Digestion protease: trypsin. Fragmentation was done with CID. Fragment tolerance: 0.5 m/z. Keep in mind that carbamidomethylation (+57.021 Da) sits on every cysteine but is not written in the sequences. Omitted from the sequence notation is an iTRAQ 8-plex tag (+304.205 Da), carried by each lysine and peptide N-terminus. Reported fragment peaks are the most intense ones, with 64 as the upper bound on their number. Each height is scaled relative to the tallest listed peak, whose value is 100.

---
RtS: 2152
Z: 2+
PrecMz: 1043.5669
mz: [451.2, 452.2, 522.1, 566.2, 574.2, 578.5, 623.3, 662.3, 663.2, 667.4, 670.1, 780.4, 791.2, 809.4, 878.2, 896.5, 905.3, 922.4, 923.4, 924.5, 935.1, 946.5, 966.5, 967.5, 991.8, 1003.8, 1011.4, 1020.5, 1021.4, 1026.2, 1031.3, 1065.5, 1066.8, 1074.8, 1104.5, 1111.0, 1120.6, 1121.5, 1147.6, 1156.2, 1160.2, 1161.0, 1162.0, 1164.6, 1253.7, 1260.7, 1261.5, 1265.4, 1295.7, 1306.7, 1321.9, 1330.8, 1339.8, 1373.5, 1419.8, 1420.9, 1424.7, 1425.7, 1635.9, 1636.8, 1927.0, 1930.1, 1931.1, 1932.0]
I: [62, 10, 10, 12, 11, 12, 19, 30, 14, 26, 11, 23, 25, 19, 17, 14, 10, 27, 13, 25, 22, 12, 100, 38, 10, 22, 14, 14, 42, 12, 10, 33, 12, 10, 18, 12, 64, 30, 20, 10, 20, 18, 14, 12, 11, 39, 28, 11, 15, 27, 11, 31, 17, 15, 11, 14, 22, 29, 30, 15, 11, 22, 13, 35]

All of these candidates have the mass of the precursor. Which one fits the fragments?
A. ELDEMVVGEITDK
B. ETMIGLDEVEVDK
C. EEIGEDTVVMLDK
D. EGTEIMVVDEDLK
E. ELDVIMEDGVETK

ELDEMVVGEITDK, option A. Per candidate, the matched b and y ions number 17 for A, 4 for B, 3 for C, 4 for D and 7 for E.

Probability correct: 99%
Marked peaks:
mz,ion
451.2,y1
452.2,y1 iso1
566.2,y2
662.3,b3
663.2,b3 iso1
667.4,y3
780.4,y4
791.2,b4
922.4,b5
923.4,b5 iso1
966.5,y6
967.5,y6 iso1
1021.4,b6
1065.5,y7
1120.6,b7
1121.5,b7 iso1
1147.6,y8-NH3
1164.6,y8
1295.7,y9
1306.7,b9
1419.8,b10
1424.7,y10